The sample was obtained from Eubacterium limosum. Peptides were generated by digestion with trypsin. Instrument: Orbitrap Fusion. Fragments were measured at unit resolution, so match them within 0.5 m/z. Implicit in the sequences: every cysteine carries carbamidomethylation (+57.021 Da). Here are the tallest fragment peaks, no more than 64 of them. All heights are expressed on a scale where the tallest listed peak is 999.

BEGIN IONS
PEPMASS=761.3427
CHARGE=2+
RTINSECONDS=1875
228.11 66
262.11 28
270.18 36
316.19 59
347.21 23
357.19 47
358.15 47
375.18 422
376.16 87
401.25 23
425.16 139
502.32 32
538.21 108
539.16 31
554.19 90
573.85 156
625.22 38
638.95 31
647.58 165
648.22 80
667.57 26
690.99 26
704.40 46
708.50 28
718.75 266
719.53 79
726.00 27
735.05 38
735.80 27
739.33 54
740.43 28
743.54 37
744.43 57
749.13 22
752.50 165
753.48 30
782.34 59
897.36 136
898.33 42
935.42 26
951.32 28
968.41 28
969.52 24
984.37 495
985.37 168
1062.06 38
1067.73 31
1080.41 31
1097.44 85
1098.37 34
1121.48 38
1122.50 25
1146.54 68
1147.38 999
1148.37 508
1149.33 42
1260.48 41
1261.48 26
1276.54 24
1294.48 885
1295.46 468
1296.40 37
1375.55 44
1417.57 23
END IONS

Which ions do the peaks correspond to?
y(2) +DK 262.11
y(3) +Y 425.16
y(4) +E 554.19
y(6) +DL 782.34
y(7) +D 897.36
y(8) +S 984.37
y(9) +Y 1147.38
y(10) +F 1294.48
y(10)^2+ 647.58
y(11)^2+ +L 704.40
b(2) +NL 228.11
b(3) +F 375.18
b(4) +Y 538.21
b(5) +S 625.22
b(8) +DDL 968.41
b(9) +E 1097.44
b(10) +Y 1260.48
b(11) +D 1375.55
y(10)-H2O 1276.54
b(3)-H2O 357.19
b(3)-NH3 358.15
b(8)-NH3 951.32
b(9)-NH3 1080.41
a(3) 347.21
precursor-H2O^2+ 752.50
b(3) isotope 376.16
b(4) isotope 539.16
y(7) isotope 898.33
y(8) isotope 985.37
b(9) isotope 1098.37
y(9) isotope 1148.37
b(10) isotope 1261.48
y(10) isotope 1295.46

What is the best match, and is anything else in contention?
#1 NLFYSDDLEYDK (0.99)

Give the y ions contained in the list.
y2, y3, y4, y6, y7, y8, y9, y10 and y11.